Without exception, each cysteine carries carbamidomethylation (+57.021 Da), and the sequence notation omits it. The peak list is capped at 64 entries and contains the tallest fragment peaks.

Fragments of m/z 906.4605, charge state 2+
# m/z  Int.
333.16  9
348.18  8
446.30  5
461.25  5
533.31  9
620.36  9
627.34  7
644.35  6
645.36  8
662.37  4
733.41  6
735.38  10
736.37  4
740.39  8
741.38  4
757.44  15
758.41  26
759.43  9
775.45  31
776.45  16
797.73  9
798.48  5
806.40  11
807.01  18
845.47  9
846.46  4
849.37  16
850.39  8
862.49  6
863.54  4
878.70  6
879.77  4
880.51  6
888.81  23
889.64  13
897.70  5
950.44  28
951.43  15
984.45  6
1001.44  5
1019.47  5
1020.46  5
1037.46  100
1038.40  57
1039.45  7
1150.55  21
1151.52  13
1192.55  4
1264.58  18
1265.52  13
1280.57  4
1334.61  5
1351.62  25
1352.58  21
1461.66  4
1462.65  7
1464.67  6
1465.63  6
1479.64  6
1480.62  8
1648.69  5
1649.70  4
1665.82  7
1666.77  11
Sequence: SLFLSNLSTNDSSLWK - firm
Monoisotopic mass: 1810.9101 Da
Matched intensity: 79%
Backbone bonds with an ion: 14 of 15
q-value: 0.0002
Precursor neutral mass: 1810.906 Da
Order not shown by the fragments: S1-L2
Explained peaks:
333.16: y2
348.18: b3
446.30: y3
461.25: b4
533.31: y4
620.36: y5
644.35: b6-H2O
645.36: b6-NH3
662.37: b6
735.38: y6
736.37: y6 iso1
757.44: b7-H2O
758.41: b7-NH3
759.43: b7-NH3 iso1
775.45: b7
776.45: b7 iso1
806.40: y14++
845.47: b8-NH3
846.46: b8-NH3 iso1
849.37: y7
850.39: y7 iso1
862.49: b8
863.54: b8 iso1
950.44: y8
951.43: y8 iso1
1019.47: y9-H2O
1037.46: y9
1038.40: y9 iso1
1150.55: y10
1151.52: y10 iso1
1192.55: b11
1264.58: y11
1265.52: y11 iso1
1334.61: y12-NH3
1351.62: y12
1352.58: y12 iso1
1461.66: b14-H2O
1462.65: b14-NH3
1464.67: y13
1465.63: y13 iso1
1479.64: b14
1648.69: b15-NH3
1649.70: b15-NH3 iso1
1665.82: b15

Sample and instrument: Experimental condition: run type: standard; material: synthetic tryptic peptide pool. MS instrument: Orbitrap Fusion ETD | fragmentation: CID. Fragment masses are of low resolution, good to about 0.5 m/z. No biological sample was used; the peptides were synthesised.